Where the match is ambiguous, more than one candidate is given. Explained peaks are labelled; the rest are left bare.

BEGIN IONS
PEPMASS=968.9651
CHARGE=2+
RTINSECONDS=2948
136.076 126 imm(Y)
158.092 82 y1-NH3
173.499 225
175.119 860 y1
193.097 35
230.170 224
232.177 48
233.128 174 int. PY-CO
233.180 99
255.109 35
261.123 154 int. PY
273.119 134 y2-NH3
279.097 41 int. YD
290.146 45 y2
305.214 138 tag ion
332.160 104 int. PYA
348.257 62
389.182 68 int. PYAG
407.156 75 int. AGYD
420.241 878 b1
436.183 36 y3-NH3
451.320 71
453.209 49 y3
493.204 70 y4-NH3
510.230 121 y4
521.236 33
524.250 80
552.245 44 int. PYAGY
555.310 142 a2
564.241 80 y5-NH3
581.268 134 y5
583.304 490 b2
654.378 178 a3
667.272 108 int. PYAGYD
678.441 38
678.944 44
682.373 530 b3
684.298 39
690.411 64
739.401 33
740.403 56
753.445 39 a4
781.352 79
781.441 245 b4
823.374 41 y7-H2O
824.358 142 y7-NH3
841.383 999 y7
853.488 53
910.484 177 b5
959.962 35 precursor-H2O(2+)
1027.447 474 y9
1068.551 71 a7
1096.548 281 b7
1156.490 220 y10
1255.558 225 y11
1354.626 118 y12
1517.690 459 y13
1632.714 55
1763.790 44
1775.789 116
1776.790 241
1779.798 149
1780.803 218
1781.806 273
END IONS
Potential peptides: {"[+304.2071]-DYVVEGEPYAGYDR": "confident"}
PTMs: a TMTpro tag on the N-terminus | Calculated mass: 1935.9175 Da | Precursor mass error: -1.0 ppm | Intensity explained: 78% | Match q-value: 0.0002 | Organism: Rattus norvegicus

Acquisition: Organism(s): Rattus norvegicus. Conditions of this sample: material: whole brain. Digested with trypsin. Fragmentation was carried out by HCD, with Orbitrap Fusion as the instrument.